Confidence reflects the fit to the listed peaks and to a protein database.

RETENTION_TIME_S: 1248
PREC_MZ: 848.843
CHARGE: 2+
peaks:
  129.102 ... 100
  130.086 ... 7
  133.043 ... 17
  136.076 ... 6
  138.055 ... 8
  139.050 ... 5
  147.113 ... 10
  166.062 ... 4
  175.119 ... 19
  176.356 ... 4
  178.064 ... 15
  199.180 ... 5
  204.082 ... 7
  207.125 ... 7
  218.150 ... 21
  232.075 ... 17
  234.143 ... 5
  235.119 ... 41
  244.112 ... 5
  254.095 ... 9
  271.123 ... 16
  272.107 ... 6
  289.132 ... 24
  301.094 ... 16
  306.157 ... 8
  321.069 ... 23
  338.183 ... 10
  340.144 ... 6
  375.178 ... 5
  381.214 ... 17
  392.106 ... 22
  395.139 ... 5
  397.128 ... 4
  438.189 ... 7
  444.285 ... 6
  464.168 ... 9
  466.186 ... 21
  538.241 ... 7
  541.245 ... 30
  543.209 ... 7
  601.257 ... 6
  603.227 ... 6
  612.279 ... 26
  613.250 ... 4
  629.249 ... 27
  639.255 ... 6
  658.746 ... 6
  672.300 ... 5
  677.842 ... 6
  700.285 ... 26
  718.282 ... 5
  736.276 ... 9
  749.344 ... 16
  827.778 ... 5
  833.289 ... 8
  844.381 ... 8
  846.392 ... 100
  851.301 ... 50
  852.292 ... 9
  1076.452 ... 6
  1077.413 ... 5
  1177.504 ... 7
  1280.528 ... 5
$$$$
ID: KC[Carbamidomethyl]C[Carbamidomethyl]ATDDPHAC[Carbamidomethyl]YAK
Posterior probability: 0.90
Lower-ranked matches: none in contention
Modifications: carbamidomethylation on C2, carbamidomethylation on C3 and carbamidomethylation on C11 | Formula: C68H105N21O24S3 | Bonds covered: 11 of 13 | Order not fixed by the main ion series: K1-C2, C3-A4
Peak annotations: 129.102 [y1-H2O+], 130.086 [y1-NH3+], 133.043 [Imm-C(cam)], 136.076 [Imm-Y], 147.113 [y1+], 204.082 [C[Carbamidomethyl]A-CO internal], 207.125 [PH-CO internal], 218.150 [y2+], 232.075 [C[Carbamidomethyl]A internal], 235.119 [PH internal], 271.123 [b2-H2O+], 272.107 [b2-NH3+], 289.132 [b2+], 306.157 [PHA internal], 321.069 [C[Carbamidomethyl]C[Carbamidomethyl] internal], 381.214 [y3+], 392.106 [C[Carbamidomethyl]C[Carbamidomethyl]A internal], 395.139 [AC[Carbamidomethyl]Y internal], 466.186 [PHAC[Carbamidomethyl] internal], 541.245 [y4+], 543.209 [b9++], 603.227 [b5-H2O+], 612.279 [y5+], 629.249 [PHAC[Carbamidomethyl]Y internal], 658.746 [b11++], 700.285 [PHAC[Carbamidomethyl]YA internal], 736.276 [b6+], 749.344 [y6+], 833.289 [b7-H2O+], 846.392 [y7+], 851.301 [b7+], 1076.452 [y9+], 1177.504 [y10+]

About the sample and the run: The protease here was trypsin. Mass spectrometer Q Exactive, fragmentation HCD.